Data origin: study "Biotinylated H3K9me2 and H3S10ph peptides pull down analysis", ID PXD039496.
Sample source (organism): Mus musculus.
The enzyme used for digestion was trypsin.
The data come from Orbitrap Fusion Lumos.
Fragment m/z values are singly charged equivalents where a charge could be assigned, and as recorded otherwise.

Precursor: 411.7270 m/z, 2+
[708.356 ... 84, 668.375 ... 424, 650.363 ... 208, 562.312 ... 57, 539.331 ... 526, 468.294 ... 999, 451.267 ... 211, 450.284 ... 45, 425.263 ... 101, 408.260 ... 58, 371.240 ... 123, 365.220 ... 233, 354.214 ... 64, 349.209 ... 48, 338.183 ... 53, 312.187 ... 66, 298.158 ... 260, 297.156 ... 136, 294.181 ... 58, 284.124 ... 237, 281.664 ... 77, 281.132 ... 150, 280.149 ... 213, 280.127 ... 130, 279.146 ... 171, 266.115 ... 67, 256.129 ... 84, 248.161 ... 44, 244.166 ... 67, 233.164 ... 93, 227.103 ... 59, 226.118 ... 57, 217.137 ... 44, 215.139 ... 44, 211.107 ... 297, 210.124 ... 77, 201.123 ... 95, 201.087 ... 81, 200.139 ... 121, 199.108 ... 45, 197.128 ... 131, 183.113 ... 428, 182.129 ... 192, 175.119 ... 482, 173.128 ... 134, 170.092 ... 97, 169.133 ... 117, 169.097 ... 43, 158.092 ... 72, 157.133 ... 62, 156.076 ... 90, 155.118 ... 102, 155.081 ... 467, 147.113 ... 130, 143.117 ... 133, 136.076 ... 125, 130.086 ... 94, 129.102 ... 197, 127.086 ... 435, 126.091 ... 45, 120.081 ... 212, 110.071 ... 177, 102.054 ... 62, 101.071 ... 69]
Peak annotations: 175.12: y1 +R, 371.24: y3 +PV, 468.29: y4 +P, 539.33: y5 +A, 668.38: y6 +E, 155.08: b2 +GP, 284.12: b3 +E, 158.09: y1-NH3, 354.21: y3-NH3, 450.28: y4-H2O, 451.27: y4-NH3, 650.36: y6-H2O, 266.12: b3-H2O, 127.09: a2, 256.13: a3, 169.10: internal-AP, 169.13: internal-PV-CO, 197.13: internal-PV, 199.11: internal-PE-CO, 201.09: internal-EA, 227.10: internal-PE, 294.18: internal-PPV, 365.22: internal-APPV, 102.05: immonium E
Plausible peptides:
  GPEAPPVR, confident
Modified residues: none
Error: -0.1 ppm
Backbone bonds with an ion: 5 of 7
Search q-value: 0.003
Protein match: DEAH (Asp-Glu-Ala-His) box polypeptide 37 (Dhx37, Q6NZL1)
Protein positions: 23-30
Organism: Mus musculus
Residues whose order the peaks leave open: G1-P2, P6-V7